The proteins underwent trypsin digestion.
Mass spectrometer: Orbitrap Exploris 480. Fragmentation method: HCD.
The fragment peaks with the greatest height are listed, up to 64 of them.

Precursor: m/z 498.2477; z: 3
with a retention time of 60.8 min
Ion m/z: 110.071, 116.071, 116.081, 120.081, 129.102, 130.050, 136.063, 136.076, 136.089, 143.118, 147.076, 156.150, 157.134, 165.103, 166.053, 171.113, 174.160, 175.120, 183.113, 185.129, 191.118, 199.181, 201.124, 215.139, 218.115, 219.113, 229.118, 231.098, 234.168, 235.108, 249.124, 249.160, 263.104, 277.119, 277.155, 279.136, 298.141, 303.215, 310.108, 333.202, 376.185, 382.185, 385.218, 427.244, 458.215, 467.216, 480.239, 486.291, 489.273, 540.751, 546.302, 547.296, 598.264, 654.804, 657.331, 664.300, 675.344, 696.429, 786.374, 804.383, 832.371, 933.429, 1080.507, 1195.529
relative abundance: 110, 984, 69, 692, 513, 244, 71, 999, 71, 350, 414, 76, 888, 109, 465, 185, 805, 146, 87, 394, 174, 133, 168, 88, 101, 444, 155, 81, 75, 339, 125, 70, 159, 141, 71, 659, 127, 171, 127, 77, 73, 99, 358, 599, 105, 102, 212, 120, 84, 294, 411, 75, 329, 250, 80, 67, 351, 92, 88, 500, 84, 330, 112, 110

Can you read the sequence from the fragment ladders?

Neutral precursor mass: 1491.721 Da, from m/z 498.2477 at charge 3+.

y ions read from the C-terminal end; the starting point is water plus a proton (19.018):
y1 175.120: +156.102 = R
y2 303.215: +128.095 = K
y4 489.273: +186.058 = a mass that would fit A + D, or E + G
y5 546.302: +57.029 = G
y6 675.344: +129.042 = E
y7 804.383: +129.039 = E
y8 933.429: +129.046 = E
y9 1080.507: +147.078 = F
y10 1195.529: +115.022 = D
From the last y ion to the intact peptide (MH+): 297.20 = a gap of unknown composition

That gives [297.20]DFEEEG[186.058]KR; these steps do not settle the rest.

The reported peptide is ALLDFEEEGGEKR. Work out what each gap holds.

ALL accounts for the 297.20 gap (calc. 297.205).
GE accounts for the 186.058 gap (calc. 186.064).
Total: 1491.721 Da calculated, 1491.721 Da from the precursor.

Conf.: 0.99
Fragment assignments:
immonium F	120.081
a2+	157.134
y1+	175.120
b2+	185.129
y2+	303.215
internal LDF	376.185
y8-H2O++	458.215
y8++	467.216
y4+	489.273
y9++	540.751
y5+	546.302
y10++	598.264
y11++	654.804
y6-H2O+	657.331
y6+	675.344
y7-H2O+	786.374
y7+	804.383
y8+	933.429
y9+	1080.507
y10+	1195.529